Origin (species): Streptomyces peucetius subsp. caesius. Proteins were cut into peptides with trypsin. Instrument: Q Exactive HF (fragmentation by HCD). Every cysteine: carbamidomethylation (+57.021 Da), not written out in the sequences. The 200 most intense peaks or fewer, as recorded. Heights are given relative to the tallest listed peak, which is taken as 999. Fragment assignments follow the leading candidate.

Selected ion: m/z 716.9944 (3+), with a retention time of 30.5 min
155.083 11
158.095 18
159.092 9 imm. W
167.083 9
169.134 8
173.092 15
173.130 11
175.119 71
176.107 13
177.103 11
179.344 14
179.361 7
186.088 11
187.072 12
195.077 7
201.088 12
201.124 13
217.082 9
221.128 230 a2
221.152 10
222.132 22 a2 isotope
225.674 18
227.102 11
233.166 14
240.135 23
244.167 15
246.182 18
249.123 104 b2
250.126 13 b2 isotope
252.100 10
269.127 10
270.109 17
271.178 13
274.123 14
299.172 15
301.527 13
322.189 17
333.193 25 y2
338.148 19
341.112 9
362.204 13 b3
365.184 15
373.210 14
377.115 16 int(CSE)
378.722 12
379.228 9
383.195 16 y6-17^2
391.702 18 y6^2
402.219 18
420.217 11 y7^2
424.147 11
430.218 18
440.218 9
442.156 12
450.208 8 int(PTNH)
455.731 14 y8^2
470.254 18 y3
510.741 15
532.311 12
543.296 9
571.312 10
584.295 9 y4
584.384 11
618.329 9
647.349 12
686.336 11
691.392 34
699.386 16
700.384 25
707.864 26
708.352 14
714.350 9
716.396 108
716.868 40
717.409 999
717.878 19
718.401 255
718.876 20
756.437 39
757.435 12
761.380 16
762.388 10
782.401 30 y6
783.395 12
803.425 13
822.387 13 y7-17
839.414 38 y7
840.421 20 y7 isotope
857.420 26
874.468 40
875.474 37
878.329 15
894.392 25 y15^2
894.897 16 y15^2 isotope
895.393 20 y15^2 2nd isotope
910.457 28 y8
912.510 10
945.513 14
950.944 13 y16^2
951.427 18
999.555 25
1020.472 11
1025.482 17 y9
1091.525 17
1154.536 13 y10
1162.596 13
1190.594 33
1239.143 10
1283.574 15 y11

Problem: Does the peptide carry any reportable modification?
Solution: No modification to report.

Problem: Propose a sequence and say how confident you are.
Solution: TFICSEKEEDAGPTNHWK (very strong)

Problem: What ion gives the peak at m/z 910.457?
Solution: Assignment for m/z 910.457: y8, i.e. the last 8 residues (AGPTNHWK), charge 1+.

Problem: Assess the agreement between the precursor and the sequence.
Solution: Taking 716.9933 as the calculated m/z, the error equals +1.5 ppm.